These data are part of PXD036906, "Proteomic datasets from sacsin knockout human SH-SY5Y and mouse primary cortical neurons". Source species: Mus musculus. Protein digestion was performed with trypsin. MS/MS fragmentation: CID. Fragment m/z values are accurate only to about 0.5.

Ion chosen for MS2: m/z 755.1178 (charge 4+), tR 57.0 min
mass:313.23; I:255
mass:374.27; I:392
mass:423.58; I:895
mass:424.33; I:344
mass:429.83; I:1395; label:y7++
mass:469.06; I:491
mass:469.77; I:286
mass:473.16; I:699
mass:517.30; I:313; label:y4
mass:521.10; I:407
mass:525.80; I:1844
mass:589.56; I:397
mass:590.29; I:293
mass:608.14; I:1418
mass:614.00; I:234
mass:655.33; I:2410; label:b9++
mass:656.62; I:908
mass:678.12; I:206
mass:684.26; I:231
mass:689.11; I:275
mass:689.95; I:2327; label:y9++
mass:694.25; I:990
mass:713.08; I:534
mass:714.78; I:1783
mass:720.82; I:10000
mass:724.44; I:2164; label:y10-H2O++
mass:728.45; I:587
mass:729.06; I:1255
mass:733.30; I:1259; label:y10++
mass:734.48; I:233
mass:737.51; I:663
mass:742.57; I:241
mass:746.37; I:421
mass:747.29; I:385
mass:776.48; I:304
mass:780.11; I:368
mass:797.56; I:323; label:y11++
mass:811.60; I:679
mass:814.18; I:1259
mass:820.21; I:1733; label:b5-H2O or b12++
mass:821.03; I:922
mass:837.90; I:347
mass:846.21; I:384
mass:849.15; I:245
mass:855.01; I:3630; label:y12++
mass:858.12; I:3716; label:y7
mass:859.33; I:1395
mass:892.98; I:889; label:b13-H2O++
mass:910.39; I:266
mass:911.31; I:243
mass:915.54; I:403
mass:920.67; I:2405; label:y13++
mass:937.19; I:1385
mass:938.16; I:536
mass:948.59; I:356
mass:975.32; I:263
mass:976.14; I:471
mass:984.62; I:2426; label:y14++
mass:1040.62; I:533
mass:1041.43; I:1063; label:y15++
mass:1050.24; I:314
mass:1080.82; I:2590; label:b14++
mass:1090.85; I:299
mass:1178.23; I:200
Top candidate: (tmt)-NGNYC(cam)VLQMDQSYK(tmt)PDENEVR (high)
Mods: a TMT 6/10/11-plex tag on the N-terminus, carbamidomethylation on C5 and a TMT 6/10/11-plex tag on K14; Chemical formula: C122[13C]8H203N33[15N]2O43S2; Error: -0.1 ppm; Explained intensity: 43%; Cleavages seen: 9 of 20